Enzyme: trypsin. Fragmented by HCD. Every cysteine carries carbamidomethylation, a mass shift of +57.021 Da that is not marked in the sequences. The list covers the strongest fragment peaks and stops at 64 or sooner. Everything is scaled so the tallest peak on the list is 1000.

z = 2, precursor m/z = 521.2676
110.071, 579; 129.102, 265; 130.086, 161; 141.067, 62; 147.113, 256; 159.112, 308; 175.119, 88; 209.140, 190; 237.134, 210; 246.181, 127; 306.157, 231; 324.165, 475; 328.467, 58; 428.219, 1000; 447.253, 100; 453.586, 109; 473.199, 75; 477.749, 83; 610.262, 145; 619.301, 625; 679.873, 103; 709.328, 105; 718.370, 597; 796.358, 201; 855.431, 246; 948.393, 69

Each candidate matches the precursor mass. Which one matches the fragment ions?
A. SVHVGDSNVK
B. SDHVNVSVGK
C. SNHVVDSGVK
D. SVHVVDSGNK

A, i.e. SVHVGDSNVK.

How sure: 99%
Identified fragments: 110.071 imm. H, 129.102 y1-H2O, 130.086 y1-NH3, 147.113 y1, 159.112 a2, 209.140 int(VH-CO), 237.134 int(VH), 246.181 y2, 306.157 b3-H2O, 324.165 b3, 428.219 y8++, 447.253 y4, 477.749 y9++, 619.301 y6, 718.370 y7, 796.358 b8, 855.431 y8